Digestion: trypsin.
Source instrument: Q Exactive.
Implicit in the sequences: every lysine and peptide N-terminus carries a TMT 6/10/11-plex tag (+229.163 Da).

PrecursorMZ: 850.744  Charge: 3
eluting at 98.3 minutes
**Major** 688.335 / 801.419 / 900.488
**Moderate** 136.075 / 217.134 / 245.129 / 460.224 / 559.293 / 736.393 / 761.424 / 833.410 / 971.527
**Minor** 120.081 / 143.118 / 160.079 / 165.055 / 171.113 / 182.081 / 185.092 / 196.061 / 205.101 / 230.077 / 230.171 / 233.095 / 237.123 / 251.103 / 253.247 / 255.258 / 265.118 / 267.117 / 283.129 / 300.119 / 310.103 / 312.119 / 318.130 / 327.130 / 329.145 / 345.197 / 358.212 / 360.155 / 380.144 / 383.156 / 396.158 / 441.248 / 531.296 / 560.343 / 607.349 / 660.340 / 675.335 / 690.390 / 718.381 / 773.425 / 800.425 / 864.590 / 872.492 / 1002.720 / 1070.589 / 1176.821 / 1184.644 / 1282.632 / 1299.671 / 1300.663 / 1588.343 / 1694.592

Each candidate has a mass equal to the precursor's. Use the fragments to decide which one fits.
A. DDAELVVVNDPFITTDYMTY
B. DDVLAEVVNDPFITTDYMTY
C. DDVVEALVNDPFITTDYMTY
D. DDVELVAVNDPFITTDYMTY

Selected: D, DDVELVAVNDPFITTDYMTY.

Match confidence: 0.99
Peaks accounted for: 801.42 [b5], 688.34 [b4], 900.49 [b6], 971.53 [b7], 460.22 [b2], 245.13 [int. PF], 136.08 [imm. Y], 559.29 [b3], 217.13 [int. PF-CO], 182.08 [y1], 773.43 [a5], 283.13 [y2], 660.34 [a4], 120.08 [imm. F], 358.21 [int. PFI], 1184.64 [b9], 143.12 [int. VA-CO], 1299.67 [b10], 318.13 [int. TTD], 872.49 [a6], 327.13 [int. NDP], 360.16 [int. DPF], 345.20 [b1], 233.10 [int. MT], 380.14 [int. TDY], 171.11 [int. VA], 1070.59 [b8], 265.12 [y2-H2O], 230.08 [int. ND], 329.15 [int. VND], 300.12 [int. TTD-H2O], 531.30 [a3], 396.16 [y3-H2O], 230.17 [cleaved tag], 1282.63 [b10-NH3], 205.10 [int. MT-CO], 675.34 [int. PFITTD]